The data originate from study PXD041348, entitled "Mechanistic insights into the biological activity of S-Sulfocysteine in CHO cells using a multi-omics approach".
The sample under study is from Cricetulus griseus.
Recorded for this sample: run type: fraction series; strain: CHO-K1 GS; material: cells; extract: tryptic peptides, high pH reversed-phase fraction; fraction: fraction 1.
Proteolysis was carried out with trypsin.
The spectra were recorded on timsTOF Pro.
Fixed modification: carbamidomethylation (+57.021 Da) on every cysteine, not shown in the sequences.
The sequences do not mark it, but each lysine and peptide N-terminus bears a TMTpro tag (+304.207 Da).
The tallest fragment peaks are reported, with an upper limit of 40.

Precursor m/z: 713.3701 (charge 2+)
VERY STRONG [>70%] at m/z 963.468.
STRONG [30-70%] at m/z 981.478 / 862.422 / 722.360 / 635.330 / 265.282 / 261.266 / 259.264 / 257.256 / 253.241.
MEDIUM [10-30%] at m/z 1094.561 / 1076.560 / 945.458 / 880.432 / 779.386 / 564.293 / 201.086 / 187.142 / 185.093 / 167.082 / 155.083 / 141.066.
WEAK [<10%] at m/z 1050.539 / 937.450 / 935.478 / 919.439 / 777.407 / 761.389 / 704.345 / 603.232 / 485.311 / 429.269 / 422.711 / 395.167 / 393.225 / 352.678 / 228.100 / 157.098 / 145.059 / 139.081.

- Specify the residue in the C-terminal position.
  Alanine (A)

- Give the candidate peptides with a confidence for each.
  #1 DGSASGTTLLEA (almost certain)

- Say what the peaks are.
  * 564.293 = b3
* 635.330 = b4
* 722.360 = b5
* 779.386 = b6
* 880.432 = b7
* 981.478 = b8
* 1094.561 = b9
* 201.086 = y2-H2O
* 704.345 = b5-H2O
* 862.422 = b7-H2O
* 963.468 = b8-H2O
* 1076.560 = b9-H2O
* 145.059 = GS internal
* 429.269 = TTLL internal

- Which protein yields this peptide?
  Elongation factor 1-alpha 1 (EEF1A1, P62629), residues 220 to 231; the same sequence is also encoded elsewhere (other genes: 6).

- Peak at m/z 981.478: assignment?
  m/z 981.478 is assigned as b8, that is, the first 8 residues (DGSASGTT), charge 1+.

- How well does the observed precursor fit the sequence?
  The theoretical m/z is 713.3732, which gives an error of -4.4 ppm.